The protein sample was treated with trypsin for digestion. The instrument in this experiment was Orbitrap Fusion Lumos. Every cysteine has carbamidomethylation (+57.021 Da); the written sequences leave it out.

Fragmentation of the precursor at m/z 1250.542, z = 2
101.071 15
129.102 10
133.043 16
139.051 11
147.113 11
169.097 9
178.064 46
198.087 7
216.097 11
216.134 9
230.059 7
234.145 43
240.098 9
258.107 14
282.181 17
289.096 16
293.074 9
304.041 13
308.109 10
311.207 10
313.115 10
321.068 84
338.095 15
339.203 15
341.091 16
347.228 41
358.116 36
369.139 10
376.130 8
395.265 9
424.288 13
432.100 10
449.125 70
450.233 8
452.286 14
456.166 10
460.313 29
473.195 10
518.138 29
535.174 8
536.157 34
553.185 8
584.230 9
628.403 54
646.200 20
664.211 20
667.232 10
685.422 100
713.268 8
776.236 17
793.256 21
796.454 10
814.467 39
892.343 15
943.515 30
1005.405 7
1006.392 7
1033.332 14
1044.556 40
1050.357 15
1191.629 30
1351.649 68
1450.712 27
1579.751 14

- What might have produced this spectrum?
  CCQSQEQEVCFTEEGPALISK
Estimated confidence: 0.99

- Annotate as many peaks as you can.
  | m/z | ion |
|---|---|
| 101.071 | imm(Q) |
| 129.102 | y1-18 |
| 133.043 | a1 |
| 147.113 | y1 |
| 169.097 | internal PA |
| 198.087 | internal QS-18 |
| 216.097 | internal QS |
| 216.134 | y2-18 |
| 234.145 | y2 |
| 240.098 | internal QE-18 |
| 258.107 | internal QE |
| 282.181 | internal PAL |
| 289.096 | internal CQ |
| 293.074 | a2 |
| 321.068 | b2 |
| 339.203 | internal GPAL |
| 347.228 | y3 |
| 358.116 | internal CQS-18 |
| 376.130 | internal CQS |
| 395.265 | internal PALI |
| 432.100 | b3-17 |
| 449.125 | b3 |
| 460.313 | y4 |
| 473.195 | internal QSQE |
| 536.157 | b4 |
| 628.403 | y6 |
| 646.200 | b5-18 |
| 664.211 | b5 |
| 685.422 | y7 |
| 776.236 | b6-17 |
| 793.256 | b6 |
| 796.454 | y8-18 |
| 814.467 | y8 |
| 943.515 | y9 |
| 1033.332 | b8-17 |
| 1044.556 | y10 |
| 1050.357 | b8 |
| 1191.629 | y11 |
| 1351.649 | y12 |
| 1450.712 | y13 |
| 1579.751 | y14 |

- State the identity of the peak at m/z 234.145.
  Identity of m/z 234.145: y2 - the last 2 residues (SK), charge 1+.

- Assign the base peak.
  Ion y7 is the peak at m/z 685.422: the last 7 residues (GPALISK), charge 1+.

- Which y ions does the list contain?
  y1, y2, y3, y4, y6, y7, y8, y9, y10, y11, y12, y13 and y14.

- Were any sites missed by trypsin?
  The peptide contains none.